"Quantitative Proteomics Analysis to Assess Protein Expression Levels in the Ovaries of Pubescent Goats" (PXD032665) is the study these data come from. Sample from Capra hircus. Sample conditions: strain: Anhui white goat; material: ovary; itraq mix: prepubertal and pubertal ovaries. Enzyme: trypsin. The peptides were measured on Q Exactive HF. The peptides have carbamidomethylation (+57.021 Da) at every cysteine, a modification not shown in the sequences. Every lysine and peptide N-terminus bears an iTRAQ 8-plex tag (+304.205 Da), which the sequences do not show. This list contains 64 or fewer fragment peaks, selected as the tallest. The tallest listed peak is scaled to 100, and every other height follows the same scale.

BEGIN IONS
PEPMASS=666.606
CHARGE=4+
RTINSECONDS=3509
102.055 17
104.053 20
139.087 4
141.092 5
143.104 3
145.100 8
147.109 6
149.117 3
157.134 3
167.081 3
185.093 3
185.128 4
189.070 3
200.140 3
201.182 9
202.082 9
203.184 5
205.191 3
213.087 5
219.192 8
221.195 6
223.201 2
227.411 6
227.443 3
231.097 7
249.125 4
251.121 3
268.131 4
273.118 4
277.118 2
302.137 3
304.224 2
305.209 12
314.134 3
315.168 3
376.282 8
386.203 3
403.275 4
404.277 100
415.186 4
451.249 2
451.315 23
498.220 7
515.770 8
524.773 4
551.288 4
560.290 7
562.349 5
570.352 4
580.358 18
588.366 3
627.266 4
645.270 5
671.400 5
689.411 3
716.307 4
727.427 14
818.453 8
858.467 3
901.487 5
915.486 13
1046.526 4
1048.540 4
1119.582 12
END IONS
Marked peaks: Imm-E at 102.055; Imm-M at 104.053; int AL-CO at 157.134; int PS-H2O at 167.081; int PS at 185.093; int AL at 185.128; int MG at 189.070; int SN at 202.082; int TE-H2O at 213.087; int TE at 231.097; int FE-CO at 249.125; int ASN at 273.118; int FE at 277.118; intact tag at 305.209; a1 at 376.282; int LASN at 386.203; b1 at 404.277; y1 at 451.315; y2-H2O at 562.349; b3-H2O at 570.352; y2 at 580.358; b3 at 588.366; int PSTETE at 645.270; b4-H2O at 671.400; b4 at 689.411; y3 at 727.427; b5 at 818.453; y4 at 858.467; b6-H2O at 901.487; y5 at 915.486; y6 at 1046.526; b7 at 1048.540; b8 at 1119.582
Rank 1: VPSTETEALASNLMGMFEK, 90%
Theoretical neutral mass: 2662.3807 Da; Cleavages seen: 12 of 18; Protein: Rab GDP dissociation inhibitor (GDI1, A0A452E7R8); Organism: Capra hircus; Neutral mass: 2662.395 Da